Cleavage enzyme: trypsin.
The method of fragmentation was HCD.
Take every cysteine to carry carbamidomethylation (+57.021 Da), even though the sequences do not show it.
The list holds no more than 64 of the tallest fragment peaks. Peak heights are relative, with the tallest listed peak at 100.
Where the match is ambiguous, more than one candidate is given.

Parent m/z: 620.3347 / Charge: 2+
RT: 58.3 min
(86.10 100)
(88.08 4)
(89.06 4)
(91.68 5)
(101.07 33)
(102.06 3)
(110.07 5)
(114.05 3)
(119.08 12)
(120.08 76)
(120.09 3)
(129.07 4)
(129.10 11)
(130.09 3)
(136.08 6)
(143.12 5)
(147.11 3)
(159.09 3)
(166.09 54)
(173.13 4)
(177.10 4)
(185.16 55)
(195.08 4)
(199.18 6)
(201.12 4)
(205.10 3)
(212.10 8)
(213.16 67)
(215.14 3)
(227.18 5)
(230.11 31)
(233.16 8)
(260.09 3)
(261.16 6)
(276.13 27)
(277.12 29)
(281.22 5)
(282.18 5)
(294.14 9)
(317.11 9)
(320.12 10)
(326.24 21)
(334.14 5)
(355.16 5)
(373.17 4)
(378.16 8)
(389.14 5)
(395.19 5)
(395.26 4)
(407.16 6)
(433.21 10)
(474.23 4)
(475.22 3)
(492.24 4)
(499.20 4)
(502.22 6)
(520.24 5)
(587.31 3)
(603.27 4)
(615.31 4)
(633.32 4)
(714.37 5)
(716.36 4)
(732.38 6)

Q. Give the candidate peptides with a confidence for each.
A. VLLFGDSITQF (confidence 99%)

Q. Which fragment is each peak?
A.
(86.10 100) [imm L/I]
(88.08 4) [unassigned]
(89.06 4) [unassigned]
(91.68 5) [unassigned]
(101.07 33) [imm Q]
(102.06 3) [unassigned]
(110.07 5) [unassigned]
(114.05 3) [unassigned]
(119.08 12) [unassigned]
(120.08 76) [imm F]
(120.09 3) [unassigned]
(129.07 4) [unassigned]
(129.10 11) [unassigned]
(130.09 3) [unassigned]
(136.08 6) [unassigned]
(143.12 5) [unassigned]
(147.11 3) [unassigned]
(159.09 3) [unassigned]
(166.09 54) [y1]
(173.13 4) [int. SI-CO]
(177.10 4) [int. FG-CO]
(185.16 55) [a2]
(195.08 4) [unassigned]
(199.18 6) [int. LL-CO]
(201.12 4) [int. SI]
(205.10 3) [int. FG]
(212.10 8) [int. TQ-H2O]
(213.16 67) [b2]
(215.14 3) [int. IT]
(227.18 5) [int. LL]
(230.11 31) [int. TQ]
(233.16 8) [int. LF-CO]
(260.09 3) [int. GDS]
(261.16 6) [int. LF]
(276.13 27) [y2-H2O]
(277.12 29) [y2-NH3]
(281.22 5) [unassigned]
(282.18 5) [unassigned]
(294.14 9) [y2]
(317.11 9) [unassigned]
(320.12 10) [int. FGD]
(326.24 21) [b3]
(334.14 5) [unassigned]
(355.16 5) [unassigned]
(373.17 4) [int. GDSI]
(378.16 8) [y3-NH3]
(389.14 5) [unassigned]
(395.19 5) [y3]
(395.26 4) [unassigned]
(407.16 6) [int. FGDS]
(433.21 10) [int. LFGD]
(474.23 4) [unassigned]
(475.22 3) [unassigned]
(492.24 4) [unassigned]
(499.20 4) [unassigned]
(502.22 6) [unassigned]
(520.24 5) [unassigned]
(587.31 3) [unassigned]
(603.27 4) [unassigned]
(615.31 4) [unassigned]
(633.32 4) [unassigned]
(714.37 5) [b7-H2O]
(716.36 4) [unassigned]
(732.38 6) [unassigned]